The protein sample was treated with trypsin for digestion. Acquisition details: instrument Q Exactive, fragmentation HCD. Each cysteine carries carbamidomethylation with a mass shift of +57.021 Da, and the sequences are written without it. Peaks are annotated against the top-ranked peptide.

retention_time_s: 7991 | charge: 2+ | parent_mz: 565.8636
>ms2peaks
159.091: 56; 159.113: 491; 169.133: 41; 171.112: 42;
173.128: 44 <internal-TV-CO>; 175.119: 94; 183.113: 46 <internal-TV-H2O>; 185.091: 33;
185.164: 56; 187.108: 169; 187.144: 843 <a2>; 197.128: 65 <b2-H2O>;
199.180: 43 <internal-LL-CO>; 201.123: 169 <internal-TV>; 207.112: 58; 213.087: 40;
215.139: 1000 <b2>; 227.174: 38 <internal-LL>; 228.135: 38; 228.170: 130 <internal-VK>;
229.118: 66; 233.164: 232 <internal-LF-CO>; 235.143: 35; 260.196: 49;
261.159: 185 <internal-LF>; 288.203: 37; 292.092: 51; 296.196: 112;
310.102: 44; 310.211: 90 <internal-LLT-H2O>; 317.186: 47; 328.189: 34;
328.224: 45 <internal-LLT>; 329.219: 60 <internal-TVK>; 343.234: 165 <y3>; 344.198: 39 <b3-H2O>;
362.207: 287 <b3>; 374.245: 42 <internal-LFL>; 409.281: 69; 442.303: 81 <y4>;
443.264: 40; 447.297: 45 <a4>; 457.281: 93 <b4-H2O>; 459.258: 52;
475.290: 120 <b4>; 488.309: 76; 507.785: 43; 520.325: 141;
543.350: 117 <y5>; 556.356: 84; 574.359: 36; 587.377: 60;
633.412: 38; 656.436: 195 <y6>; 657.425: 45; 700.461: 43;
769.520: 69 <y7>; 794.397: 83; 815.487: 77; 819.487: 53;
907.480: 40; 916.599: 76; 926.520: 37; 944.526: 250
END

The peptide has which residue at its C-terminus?
V, that is, valine.

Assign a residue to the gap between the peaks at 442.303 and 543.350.
The difference is 101.047, which corresponds to threonine (T), residue mass 101.048.

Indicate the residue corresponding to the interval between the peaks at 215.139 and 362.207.
Subtraction gives 147.068, which matches the residue mass of phenylalanine (F) (147.068).

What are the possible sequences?
1. TLFLLTVKPV (confidence 99%)

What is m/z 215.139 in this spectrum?
The ion b2 gives the peak at m/z 215.139; it corresponds to the first 2 residues (TL), charge 1+.

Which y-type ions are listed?
y3, y4, y5, y6 and y7.

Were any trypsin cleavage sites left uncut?
The peptide contains none.

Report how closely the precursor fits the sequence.
The error is +1.4 ppm, given a calculated m/z of 565.8628.